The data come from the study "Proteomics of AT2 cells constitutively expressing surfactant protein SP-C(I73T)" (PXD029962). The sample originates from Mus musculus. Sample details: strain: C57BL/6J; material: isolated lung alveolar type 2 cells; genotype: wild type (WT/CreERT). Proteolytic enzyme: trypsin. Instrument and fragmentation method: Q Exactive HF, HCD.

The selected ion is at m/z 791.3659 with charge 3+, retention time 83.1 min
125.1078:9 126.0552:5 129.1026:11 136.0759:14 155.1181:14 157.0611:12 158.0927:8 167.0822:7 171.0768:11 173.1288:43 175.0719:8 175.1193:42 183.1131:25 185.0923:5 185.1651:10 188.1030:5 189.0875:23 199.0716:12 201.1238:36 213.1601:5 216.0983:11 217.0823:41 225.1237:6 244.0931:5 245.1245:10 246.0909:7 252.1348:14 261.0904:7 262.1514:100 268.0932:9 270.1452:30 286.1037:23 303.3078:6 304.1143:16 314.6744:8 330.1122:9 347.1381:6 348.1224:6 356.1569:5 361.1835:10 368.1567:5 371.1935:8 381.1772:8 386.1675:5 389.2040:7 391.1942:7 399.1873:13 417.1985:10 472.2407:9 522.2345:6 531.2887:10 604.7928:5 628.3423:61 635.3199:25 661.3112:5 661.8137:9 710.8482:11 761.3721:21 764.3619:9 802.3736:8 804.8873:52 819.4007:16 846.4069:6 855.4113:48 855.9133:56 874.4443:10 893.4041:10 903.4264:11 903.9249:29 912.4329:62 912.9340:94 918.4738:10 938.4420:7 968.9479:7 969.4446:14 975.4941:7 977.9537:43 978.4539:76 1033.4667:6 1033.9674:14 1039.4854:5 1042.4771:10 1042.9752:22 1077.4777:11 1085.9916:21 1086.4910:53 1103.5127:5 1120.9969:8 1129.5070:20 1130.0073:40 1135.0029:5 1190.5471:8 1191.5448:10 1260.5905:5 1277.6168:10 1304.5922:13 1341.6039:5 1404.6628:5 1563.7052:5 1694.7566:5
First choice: LSSEMN(deam)TSTVNSAREELMESR
P(correct): 80%
Could also be: LSSEMNTSTVNSAREELMESR picked at isotope +1, 15%
Either deamidation, or the instrument picked a heavier isotope.
Assignments (first sequence): 262.1514 [y2], 978.4539 [y17++], 855.9133 [y15++ isotope], 1086.4910 [y19++], 804.8873 [y14++], 855.4113 [y15++], 173.1288 [a2], 175.1193 [y1], 217.0823 [int. SE], 1130.0073 [y20++], 201.1238 [b2], 270.1452 [b3-H2O], 903.9249 [y16-H2O++], 635.3199 [y5], 183.1131 [b2-H2O], 286.1037 [int. SSE-H2O], 189.0875 [int. TS], 1042.9752 [y18++], 761.3721 [y13++], 304.1143 [int. SSE], 969.4446 [y17-H2O++], 1033.9674 [y18-H2O++], 399.1873 [b4-H2O], 1304.5922 [y11-NH3], 157.0611 [int. SS-H2O], 199.0716 [int. SE-H2O], 710.8482 [y12++], 1077.4777 [y19-H2O++], 171.0768 [int. TS-H2O], 417.1985 [b4], 893.4041 [y7], 245.1245 [y2-NH3], 1191.5448 [y10-NH3 isotope], 764.3619 [y6], 330.1122 [int. SEM-H2O], 1120.9969 [y20-H2O++], 1190.5471 [y10-NH3], 158.0927 [y1-NH3], 175.0719 [int. SS], 389.2040 [a4], 391.1942 [y3], 261.0904 [int. EM], 522.2345 [y4], 348.1224 [int. SEM], 846.4069 [y15-H2O++], 661.3112 [y11++], 1103.5127 [y9-NH3]